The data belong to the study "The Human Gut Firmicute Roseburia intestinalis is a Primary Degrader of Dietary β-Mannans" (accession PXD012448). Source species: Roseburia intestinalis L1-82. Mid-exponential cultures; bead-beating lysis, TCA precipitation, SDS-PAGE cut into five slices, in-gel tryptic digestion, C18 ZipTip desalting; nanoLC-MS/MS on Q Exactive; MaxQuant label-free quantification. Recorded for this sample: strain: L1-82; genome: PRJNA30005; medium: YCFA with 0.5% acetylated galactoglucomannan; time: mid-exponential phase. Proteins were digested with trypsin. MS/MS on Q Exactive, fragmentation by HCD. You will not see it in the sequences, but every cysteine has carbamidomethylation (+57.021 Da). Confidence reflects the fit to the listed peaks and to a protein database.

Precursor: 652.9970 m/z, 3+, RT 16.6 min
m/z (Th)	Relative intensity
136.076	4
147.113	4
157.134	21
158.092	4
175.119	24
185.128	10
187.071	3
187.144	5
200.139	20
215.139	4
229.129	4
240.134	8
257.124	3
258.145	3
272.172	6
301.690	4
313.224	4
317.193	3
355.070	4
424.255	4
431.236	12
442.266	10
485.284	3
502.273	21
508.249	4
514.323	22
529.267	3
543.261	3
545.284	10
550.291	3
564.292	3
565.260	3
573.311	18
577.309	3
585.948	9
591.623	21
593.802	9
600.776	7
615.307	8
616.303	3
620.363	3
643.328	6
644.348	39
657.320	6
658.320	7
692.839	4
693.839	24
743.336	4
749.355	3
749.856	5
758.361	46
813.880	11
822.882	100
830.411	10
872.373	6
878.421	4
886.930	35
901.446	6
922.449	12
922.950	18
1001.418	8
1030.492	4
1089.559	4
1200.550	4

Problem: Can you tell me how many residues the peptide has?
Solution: 19 residues long.

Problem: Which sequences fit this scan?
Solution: LAKEEAEREAADAAANAAR 0.99

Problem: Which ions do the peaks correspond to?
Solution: a2 at 157.134 | y1-NH3 at 158.092 | y1 at 175.119 | b2 at 185.128 | AD internal at 187.071 | AK internal at 200.139 | y2-NH3 at 229.129 | KE-H2O internal at 240.134 | AAN internal at 257.124 | KE internal at 258.145 | b3 at 313.224 | y3 at 317.193 | b4-H2O at 424.255 | y4 at 431.236 | b4 at 442.266 | y5 at 502.273 | b10^2 at 564.292 | y6 at 573.311 | y17^3 at 591.623 | y12^2 at 593.802 | y7 at 644.348 | b12^2 at 657.320 | y13^2 at 658.320 | b13^2 at 692.839 | y14^2 at 693.839 | y15-H2O^2 at 749.355 | y15-H2O^2 M+1 at 749.856 | y15^2 at 758.361 | y16-H2O^2 at 813.880 | y16^2 at 822.882 | y9 at 830.411 | y17-NH3^2 at 878.421 | y17^2 at 886.930 | y10 at 901.446 | y18^2 at 922.449 | y18^2 M+1 at 922.950 | y11 at 1030.492